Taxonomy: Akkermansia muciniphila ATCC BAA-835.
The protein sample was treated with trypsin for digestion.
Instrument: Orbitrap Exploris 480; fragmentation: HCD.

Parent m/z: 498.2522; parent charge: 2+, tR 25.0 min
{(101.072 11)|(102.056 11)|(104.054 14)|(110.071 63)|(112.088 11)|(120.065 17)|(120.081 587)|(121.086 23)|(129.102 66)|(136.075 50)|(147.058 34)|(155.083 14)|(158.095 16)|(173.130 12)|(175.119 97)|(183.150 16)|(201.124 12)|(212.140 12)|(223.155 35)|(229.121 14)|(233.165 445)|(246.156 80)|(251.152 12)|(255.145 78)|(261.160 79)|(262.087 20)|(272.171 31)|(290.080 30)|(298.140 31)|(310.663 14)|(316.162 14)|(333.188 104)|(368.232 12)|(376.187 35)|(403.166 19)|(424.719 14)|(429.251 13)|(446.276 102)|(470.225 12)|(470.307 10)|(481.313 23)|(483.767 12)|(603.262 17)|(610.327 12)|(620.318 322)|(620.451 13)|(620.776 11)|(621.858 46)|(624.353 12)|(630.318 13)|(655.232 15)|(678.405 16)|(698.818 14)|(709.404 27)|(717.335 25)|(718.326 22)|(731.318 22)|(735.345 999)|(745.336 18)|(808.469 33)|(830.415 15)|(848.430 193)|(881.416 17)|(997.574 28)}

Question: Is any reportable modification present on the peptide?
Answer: Yes, it bears propionamide on C4.

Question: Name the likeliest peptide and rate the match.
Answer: FLDC[Propionamide]LSAR
Certainty: strong

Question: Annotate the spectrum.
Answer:
175.12: y1 +R
246.16: y2 +A
333.19: y3 +S
446.28: y4 +L
620.32: y5 +C[Propionamide]
310.66: y5++
735.35: y6 +D
848.43: y7 +L
424.72: y7++
261.16: b2 +FL
376.19: b3 +D
158.10: y1-NH3
316.16: y3-NH3
717.34: y6-H2O
718.33: y6-NH3
830.42: y7-H2O
233.17: a2
173.13: LS-CO internal
201.12: LS internal
229.12: LD internal
262.09: DC[Propionamide]-CO internal
290.08: DC[Propionamide] internal
403.17: LDC[Propionamide] internal
112.09: Imm-R-NH3
120.08: Imm-F
121.09: Imm-F iso1

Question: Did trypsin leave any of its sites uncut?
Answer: Count: 0.